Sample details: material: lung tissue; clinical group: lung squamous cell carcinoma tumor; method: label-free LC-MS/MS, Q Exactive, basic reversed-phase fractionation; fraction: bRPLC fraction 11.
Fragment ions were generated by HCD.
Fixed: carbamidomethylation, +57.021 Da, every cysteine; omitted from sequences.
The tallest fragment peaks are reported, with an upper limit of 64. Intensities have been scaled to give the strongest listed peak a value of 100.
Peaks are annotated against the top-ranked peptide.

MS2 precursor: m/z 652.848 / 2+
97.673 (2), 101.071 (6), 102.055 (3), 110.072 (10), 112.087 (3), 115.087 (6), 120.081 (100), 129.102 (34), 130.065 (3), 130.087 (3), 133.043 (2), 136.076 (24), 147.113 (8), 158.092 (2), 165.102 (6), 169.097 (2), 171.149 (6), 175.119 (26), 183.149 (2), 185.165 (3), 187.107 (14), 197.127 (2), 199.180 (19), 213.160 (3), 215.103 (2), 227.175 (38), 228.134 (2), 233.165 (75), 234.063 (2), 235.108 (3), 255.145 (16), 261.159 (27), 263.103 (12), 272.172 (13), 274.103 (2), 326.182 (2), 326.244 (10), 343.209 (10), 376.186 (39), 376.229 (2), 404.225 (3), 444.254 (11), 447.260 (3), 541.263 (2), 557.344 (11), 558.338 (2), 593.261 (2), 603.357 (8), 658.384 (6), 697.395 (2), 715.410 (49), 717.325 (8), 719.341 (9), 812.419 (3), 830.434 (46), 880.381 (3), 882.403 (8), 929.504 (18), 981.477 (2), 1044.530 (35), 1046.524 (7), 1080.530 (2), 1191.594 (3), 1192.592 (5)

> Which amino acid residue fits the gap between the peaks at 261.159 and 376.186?
gap=115.027; residue=aspartate (D); residue mass=115.027

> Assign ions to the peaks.
mz,ion
112.087,immonium R-17
120.081,immonium F
158.092,y1-17
169.097,internal-AP
175.119,y1
187.107,internal-DV-28
215.103,internal-DV
233.165,a2
235.108,internal-FD-28
255.145,y2-17
261.159,b2
263.103,internal-FD
272.172,y2
274.103,internal-DGT
326.182,y3-17
343.209,y3
376.186,b3
444.254,y4
557.344,y5
658.384,y6
697.395,y7-18
715.410,y7
812.419,y8-18
830.434,y8
929.504,y9
1044.530,y10
1191.594,y11

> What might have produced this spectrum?
  LFDVDGTLTAPR (0.99)

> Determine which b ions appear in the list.
b2 and b3.